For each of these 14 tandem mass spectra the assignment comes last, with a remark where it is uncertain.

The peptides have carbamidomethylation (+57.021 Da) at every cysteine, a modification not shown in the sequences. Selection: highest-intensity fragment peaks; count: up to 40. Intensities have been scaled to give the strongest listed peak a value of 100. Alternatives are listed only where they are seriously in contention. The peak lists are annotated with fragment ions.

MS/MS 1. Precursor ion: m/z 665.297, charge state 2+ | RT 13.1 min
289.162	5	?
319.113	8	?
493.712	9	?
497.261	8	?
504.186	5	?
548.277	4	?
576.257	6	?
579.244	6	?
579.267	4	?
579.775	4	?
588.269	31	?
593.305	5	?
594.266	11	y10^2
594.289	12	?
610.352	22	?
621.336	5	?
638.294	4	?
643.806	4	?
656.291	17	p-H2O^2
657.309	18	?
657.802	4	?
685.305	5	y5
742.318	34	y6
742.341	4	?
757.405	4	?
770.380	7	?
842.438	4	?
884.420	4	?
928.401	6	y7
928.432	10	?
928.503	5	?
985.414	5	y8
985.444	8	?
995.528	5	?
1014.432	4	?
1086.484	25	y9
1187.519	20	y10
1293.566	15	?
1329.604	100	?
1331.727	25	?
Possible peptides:
* AATTGWGHEEDR	fairly confident
Modified residues: none; Theoretical neutral mass: 1328.5745 Da

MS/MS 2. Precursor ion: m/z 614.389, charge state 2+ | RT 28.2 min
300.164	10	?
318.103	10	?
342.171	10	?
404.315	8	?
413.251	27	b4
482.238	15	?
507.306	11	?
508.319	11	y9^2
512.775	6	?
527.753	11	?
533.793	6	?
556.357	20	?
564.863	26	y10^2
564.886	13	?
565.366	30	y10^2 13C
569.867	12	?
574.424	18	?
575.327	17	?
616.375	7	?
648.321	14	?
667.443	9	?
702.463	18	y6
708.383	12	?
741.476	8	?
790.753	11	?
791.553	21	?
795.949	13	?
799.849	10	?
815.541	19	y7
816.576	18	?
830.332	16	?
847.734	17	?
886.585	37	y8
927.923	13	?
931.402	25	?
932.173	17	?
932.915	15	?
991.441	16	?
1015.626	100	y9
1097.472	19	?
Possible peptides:
* VLEALEGLKKK	confident
Modified residues: none; Theoretical neutral mass: 1226.7598 Da

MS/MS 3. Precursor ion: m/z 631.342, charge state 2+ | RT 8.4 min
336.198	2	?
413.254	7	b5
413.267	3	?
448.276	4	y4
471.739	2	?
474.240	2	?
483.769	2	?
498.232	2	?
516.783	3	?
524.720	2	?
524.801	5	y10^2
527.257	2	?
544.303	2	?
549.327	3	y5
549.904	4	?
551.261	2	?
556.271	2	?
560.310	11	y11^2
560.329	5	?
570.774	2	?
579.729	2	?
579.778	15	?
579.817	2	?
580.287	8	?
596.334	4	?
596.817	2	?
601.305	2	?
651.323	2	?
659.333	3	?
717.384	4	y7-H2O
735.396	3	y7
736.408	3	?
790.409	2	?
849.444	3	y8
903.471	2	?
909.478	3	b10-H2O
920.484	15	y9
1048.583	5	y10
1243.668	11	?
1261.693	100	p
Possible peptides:
* AAAKANGETISTK	confident
Modified residues: none; Theoretical neutral mass: 1260.6674 Da; Species: Arabidopsis thaliana

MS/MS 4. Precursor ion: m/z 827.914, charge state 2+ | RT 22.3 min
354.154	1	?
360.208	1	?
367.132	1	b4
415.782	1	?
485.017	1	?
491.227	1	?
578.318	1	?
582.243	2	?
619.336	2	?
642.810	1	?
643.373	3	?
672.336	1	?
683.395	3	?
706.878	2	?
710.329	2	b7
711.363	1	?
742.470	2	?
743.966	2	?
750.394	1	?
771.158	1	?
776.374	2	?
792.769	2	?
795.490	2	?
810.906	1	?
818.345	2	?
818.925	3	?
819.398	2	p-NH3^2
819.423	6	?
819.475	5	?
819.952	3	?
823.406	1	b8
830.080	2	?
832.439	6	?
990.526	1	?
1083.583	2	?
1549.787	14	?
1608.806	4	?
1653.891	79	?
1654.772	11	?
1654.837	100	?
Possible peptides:
* GGHDTNKIVDSIQDR	tentative

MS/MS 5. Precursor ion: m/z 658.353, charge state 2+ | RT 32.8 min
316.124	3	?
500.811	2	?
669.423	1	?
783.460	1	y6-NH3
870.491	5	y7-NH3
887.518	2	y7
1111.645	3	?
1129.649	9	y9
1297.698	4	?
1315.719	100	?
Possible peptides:
* ADEISNIIRER	tentative

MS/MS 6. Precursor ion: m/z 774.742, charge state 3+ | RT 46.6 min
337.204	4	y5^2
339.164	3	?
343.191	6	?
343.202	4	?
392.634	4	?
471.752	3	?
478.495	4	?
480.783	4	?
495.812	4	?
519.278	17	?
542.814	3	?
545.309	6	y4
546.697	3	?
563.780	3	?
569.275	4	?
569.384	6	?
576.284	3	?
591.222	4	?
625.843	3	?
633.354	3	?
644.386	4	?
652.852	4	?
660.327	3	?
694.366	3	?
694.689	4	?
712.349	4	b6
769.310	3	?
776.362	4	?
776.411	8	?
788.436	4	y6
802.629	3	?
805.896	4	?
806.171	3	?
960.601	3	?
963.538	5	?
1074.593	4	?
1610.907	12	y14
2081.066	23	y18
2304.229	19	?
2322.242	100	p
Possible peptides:
* KISDMHPVEIVDAVDKLQER	fairly confident
Modified residues: none; Theoretical neutral mass: 2321.2049 Da

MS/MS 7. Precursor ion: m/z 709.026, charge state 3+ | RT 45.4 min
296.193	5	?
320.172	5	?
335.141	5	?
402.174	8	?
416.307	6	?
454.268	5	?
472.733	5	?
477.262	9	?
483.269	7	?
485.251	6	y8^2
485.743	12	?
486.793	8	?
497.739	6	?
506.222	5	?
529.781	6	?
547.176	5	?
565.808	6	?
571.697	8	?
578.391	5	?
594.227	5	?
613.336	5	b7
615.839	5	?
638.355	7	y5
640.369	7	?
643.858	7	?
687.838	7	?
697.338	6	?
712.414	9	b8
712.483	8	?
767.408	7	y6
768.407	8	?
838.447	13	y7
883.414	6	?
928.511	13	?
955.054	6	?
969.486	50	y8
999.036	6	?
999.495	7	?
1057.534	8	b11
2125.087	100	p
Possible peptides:
* KALADGGVTDEVMAEFDKTK	fairly confident
Modified residues: none; Theoretical neutral mass: 2124.0409 Da

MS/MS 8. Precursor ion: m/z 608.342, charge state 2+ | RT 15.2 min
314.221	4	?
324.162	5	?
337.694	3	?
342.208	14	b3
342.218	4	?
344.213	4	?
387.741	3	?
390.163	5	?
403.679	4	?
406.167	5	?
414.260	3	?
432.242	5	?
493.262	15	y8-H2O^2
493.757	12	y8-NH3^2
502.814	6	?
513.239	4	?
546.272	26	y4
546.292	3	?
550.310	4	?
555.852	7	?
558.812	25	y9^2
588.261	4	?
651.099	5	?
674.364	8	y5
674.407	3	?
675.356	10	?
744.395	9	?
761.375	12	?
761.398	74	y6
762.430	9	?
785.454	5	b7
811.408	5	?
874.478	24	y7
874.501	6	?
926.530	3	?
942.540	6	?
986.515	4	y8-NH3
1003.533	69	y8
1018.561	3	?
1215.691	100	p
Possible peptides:
* VLEISKDQQR	confident
Modified residues: none; Theoretical neutral mass: 1214.6619 Da

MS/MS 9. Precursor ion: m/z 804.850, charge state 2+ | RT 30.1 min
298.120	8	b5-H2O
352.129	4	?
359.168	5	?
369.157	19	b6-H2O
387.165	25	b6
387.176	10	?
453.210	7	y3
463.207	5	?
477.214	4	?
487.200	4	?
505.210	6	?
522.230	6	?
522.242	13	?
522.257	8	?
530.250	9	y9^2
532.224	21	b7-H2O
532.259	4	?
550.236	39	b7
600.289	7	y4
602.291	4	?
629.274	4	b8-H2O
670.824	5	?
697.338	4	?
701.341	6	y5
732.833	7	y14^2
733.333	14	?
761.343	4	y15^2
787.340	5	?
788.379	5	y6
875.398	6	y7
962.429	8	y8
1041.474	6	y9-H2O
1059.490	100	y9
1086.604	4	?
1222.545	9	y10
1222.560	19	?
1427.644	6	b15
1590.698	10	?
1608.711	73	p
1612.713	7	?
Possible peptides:
* SGGGGAYPSSSTFDRY	confident
Modified residues: none; Theoretical neutral mass: 1607.6852 Da

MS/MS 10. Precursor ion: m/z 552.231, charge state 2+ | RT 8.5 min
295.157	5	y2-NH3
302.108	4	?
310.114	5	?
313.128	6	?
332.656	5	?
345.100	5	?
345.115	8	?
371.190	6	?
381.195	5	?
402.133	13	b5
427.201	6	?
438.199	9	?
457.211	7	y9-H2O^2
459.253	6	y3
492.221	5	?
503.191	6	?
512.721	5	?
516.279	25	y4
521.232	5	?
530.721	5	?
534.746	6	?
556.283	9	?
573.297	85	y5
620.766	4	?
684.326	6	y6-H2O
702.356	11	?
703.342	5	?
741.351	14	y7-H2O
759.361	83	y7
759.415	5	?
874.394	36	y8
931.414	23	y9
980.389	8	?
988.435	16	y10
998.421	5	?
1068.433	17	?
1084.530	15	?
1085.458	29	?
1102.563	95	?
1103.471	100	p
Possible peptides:
* DGGDGEGGFHR	confident
Modified residues: none; Theoretical neutral mass: 1102.4428 Da

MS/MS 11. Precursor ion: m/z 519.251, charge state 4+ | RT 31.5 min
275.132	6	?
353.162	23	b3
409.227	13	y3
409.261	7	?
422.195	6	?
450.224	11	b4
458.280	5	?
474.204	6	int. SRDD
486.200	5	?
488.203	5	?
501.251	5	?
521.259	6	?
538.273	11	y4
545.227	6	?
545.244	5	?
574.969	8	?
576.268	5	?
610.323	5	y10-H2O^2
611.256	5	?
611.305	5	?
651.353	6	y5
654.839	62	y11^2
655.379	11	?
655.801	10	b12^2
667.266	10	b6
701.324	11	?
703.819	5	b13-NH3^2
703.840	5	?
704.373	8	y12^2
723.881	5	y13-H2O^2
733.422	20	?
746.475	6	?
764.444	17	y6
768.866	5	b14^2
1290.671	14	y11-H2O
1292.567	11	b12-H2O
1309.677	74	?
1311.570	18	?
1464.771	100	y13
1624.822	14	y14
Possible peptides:
* HTNPCGVASRDDILEAYR	fairly confident
Modified residues: only the fixed ones; Theoretical neutral mass: 2072.9698 Da

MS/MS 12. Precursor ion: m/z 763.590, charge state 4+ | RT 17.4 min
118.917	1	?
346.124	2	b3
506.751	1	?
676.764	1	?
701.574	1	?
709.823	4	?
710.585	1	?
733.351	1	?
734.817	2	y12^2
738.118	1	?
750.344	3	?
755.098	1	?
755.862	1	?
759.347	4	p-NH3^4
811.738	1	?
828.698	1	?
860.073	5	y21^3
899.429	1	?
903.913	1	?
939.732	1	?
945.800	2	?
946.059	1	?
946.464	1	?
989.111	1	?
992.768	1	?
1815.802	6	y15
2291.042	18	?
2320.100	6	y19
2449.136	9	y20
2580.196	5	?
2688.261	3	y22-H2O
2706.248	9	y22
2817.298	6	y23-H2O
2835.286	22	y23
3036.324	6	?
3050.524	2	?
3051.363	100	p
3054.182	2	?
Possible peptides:
* SEEQEEGYRKPSYGRSEEEQEEGYR	fairly confident
Modified residues: none; Theoretical neutral mass: 3050.3126 Da; Species: Arabidopsis thaliana

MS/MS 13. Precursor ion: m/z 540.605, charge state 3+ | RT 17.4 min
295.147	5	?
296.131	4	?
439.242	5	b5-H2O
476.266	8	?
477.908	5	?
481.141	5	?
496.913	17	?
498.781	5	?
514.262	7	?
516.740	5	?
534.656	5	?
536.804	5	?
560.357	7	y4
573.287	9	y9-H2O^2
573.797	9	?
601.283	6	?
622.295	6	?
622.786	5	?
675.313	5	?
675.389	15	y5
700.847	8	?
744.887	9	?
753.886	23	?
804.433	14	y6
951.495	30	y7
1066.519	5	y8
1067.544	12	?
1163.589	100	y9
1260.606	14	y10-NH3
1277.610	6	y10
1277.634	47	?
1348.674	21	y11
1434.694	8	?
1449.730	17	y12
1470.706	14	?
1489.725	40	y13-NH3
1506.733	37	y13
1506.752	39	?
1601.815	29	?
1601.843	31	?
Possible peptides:
* LGTANPDFEDEKKR	confident
Modified residues: none; Theoretical neutral mass: 1618.7951 Da; Species: Arabidopsis thaliana

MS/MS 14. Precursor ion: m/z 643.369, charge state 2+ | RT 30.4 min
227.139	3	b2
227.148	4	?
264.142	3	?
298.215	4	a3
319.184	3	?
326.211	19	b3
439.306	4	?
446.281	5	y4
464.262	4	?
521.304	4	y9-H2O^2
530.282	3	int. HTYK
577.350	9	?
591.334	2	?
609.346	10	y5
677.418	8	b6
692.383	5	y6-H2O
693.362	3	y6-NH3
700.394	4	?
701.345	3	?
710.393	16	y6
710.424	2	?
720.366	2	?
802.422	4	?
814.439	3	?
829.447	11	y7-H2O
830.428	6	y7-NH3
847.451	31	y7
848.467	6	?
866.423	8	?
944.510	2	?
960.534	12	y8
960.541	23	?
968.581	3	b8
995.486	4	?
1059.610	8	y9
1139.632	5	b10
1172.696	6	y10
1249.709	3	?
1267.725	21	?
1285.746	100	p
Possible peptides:
* [+42.0106]-ALVLHTYKGNK	tentative
* [+42.0106]-ALVIHTYKGNK	tentative
I/L variants: identical fragment masses.

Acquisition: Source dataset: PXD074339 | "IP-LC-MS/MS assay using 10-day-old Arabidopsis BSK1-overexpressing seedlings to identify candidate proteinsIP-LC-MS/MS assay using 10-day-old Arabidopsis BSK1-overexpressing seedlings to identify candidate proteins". The sample comes from Arabidopsis thaliana. The sample: material: seedlings; time: 10 days; extract: anti-GFP immunoprecipitation. The digest was prepared with trypsin. Precursors were fragmented using CID; instrument: timsTOF Pro.